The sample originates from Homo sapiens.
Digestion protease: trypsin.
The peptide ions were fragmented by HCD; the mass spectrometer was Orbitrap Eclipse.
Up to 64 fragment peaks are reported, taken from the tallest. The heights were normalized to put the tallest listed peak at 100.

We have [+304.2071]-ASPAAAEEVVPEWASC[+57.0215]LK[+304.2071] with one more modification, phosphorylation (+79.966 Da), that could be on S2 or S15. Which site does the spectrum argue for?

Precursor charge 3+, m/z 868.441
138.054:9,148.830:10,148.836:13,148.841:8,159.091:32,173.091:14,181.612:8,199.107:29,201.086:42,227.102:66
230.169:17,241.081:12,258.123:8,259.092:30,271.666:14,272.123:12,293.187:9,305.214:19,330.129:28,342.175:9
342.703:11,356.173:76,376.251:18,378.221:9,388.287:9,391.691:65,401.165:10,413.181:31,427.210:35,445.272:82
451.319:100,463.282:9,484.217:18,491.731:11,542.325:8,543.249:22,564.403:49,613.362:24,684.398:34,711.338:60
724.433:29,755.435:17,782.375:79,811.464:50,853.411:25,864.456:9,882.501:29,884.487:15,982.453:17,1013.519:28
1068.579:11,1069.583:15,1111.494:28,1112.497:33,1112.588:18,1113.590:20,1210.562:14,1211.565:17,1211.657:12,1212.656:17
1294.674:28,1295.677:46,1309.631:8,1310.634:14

The signal assigned to b4 at 711.338, b5 at 782.375 and y4 at 811.464 is compatible with S2 and not with S15. Result: site S2, [+304.2071]-AS[+79.9663]PAAAEEVVPEWASC[+57.0215]LK[+304.2071].

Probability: 99%
Peak identities: [(159.091, "W immonium"), (173.091, "int(AE-CO)"), (199.107, "int(PE-CO)"), (201.086, "int(AE)"), (227.102, "int(PE)"), (241.081, "int(EE-H2O)"), (258.123, "int(WA)"), (259.092, "int(EE)"), (272.123, "int(AAE)"), (305.214, "intact tag"), (330.129, "int(AEE)"), (376.251, "b1"), (401.165, "int(AAEE)"), (413.181, "int(PEW)"), (445.272, "b2-H3PO4"), (451.319, "y1"), (484.217, "int(PEWA)"), (542.325, "b3-H3PO4"), (543.249, "b2"), (564.403, "y2"), (613.362, "b4-H3PO4"), (684.398, "b5-H3PO4"), (711.338, "b4"), (724.433, "y3"), (755.435, "b6-H3PO4"), (782.375, "b5"), (811.464, "y4"), (853.411, "b6"), (882.501, "y5"), (982.453, "b7"), (1013.519, "b8-H3PO4"), (1068.579, "y6"), (1069.583, "y6 isotope"), (1111.494, "b8"), (1112.497, "b8 isotope"), (1112.588, "b9-H3PO4"), (1113.590, "b9-H3PO4 isotope"), (1210.562, "b9"), (1211.565, "b9 isotope"), (1211.657, "b10-H3PO4"), (1294.674, "y8"), (1309.631, "b10")]